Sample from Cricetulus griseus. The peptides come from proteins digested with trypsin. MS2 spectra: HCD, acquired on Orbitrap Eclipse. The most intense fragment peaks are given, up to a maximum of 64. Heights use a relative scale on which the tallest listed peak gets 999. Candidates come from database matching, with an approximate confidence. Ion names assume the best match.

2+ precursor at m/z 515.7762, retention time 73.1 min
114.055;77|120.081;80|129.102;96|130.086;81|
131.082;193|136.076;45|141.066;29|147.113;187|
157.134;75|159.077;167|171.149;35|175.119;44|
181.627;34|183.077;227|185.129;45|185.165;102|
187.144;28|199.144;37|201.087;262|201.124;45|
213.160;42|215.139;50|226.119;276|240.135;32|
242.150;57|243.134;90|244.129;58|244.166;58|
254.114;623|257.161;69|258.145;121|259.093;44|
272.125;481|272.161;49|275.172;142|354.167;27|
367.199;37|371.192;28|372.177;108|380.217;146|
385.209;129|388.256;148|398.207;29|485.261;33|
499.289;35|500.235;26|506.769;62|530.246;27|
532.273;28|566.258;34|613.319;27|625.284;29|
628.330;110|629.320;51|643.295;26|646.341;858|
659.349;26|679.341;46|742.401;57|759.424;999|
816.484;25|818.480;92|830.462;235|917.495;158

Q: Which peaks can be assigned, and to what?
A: 759.424 is y6, 646.341 is y5, 254.114 is b3-H2O, 272.125 is b3, 201.087 is b2, 830.462 is y7, 183.077 is b2-H2O, 131.082 is int(SA-CO), 147.113 is y1, 159.077 is int(SA), 917.495 is y8, 388.256 is y3, 380.217 is y6 2+, 275.172 is y2, 385.209 is b4, 258.145 is y2-NH3, 628.330 is y5-H2O, 372.177 is int(LEE), 129.102 is y1-H2O, 243.134 is int(LE), 130.086 is y1-NH3, 114.055 is b1, 157.134 is int(AL-CO), 257.161 is y2-H2O, 506.769 is prec-H2O 2+, 244.129 is a3, 742.401 is y6-NH3, 242.150 is int(LQ), 629.320 is y5-NH3, 215.139 is int(LE-CO), 272.161 is int(SAL), 185.129 is int(AL), 259.093 is int(EE), 367.199 is b4-H2O, 499.289 is y4-H2O, 485.261 is int(LEEL), 625.284 is b6-H2O, 141.066 is int(SA-H2O), 371.192 is int(ELQ), 354.167 is int(LEE-H2O), 643.295 is b6, 500.235 is int(EELQ)

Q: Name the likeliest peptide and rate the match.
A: [+42.0106]-ASALEELQK
Est. probability: 0.99

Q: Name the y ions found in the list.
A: y1, y2, y3, y5, y6, y7 and y8.

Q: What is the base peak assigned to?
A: m/z 759.424 corresponds to y6, i.e. the last 6 residues (LEELQK), charge 1+.